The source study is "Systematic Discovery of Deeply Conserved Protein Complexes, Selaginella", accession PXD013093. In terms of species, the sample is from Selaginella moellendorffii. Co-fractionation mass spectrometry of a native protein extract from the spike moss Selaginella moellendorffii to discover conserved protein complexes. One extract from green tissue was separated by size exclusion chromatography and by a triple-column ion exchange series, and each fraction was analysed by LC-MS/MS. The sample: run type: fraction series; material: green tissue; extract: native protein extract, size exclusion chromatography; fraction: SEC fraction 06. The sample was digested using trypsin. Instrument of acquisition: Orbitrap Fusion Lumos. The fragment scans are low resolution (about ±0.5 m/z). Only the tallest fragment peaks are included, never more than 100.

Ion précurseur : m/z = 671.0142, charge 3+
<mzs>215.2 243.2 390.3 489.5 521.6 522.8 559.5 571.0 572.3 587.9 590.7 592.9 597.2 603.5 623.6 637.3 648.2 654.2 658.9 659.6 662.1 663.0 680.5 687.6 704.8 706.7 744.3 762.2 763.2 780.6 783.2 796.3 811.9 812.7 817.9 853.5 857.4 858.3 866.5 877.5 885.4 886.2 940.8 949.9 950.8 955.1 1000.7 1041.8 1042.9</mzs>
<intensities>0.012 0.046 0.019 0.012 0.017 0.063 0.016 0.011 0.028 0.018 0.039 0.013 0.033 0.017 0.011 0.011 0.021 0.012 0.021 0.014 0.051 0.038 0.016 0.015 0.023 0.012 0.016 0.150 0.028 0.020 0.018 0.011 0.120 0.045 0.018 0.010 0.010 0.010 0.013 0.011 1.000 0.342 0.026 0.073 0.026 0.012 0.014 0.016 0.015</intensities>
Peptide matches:
#1 LEFVDIQEEYIKDELK (probable, 90%)
Elemental formula: C92H143N19O31
Precursor mass error: +0.5 ppm
Share of listed intensity explained: 55%
Backbone bonds with an ion: 5 of 15
Observed mass: 2010.021 Da
Fragment matches:
885.4	y14++
762.2	y12++
811.9	b13++ or y13++
949.9	y15++
590.7	y14+++
704.8	y11++
648.2	y10++